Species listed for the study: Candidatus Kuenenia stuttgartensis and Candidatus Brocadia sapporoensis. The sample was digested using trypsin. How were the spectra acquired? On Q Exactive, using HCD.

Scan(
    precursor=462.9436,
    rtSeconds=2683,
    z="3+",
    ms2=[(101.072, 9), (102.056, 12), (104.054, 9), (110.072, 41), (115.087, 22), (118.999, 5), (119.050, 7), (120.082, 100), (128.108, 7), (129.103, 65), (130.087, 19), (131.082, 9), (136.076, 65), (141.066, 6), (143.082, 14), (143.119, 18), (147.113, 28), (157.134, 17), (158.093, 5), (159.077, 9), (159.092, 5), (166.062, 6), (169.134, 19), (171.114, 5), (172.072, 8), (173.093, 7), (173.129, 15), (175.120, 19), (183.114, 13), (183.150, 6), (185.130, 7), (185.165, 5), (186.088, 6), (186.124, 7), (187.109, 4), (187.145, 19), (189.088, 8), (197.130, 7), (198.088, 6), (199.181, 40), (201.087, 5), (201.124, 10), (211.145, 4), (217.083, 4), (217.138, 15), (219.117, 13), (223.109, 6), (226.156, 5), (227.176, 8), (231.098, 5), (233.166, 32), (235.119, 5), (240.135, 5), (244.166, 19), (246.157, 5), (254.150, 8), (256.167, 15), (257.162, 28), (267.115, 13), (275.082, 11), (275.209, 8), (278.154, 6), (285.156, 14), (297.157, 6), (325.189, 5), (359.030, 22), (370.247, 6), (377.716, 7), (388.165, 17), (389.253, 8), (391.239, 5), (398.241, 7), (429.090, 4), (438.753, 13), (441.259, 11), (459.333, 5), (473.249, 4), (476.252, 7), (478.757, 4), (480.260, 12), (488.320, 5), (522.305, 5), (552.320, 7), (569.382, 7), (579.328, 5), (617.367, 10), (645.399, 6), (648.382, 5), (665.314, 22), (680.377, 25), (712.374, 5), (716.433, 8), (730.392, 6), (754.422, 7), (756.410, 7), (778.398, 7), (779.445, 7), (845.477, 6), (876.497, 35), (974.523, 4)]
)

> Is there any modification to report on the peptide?
No, none to report.

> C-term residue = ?
Residue: lysine (K).

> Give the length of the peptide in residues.
Number of residues: 15.

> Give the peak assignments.
147.11 = y1 +K, 275.21 = y2 +K, 389.25 = y4 +GG, 552.32 = y5 +Y, 680.38 = y7 +GA, 779.45 = y8 +V, 876.50 = y9 +P, 438.75 = y9^2+, 227.18 = b2 +II, 398.24 = b5 +GGG, 129.10 = y1-H2O, 130.09 = y1-NH3, 199.18 = a2, 370.25 = a5, 172.07 = internal GGG, 254.15 = internal PVG, 285.16 = internal IGGG, 325.19 = internal GGLP, 136.08 = imm Y

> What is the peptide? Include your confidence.
IIGGGLPVGAYGGKK
How sure: very high
Probably mixed in: AALSAEEAADALKK (3+), giving 143.08 = b2, 256.17 = b3, 459.33 = y4, 645.40 = y6, 716.43 = y7, 845.48 = y8, 974.52 = y9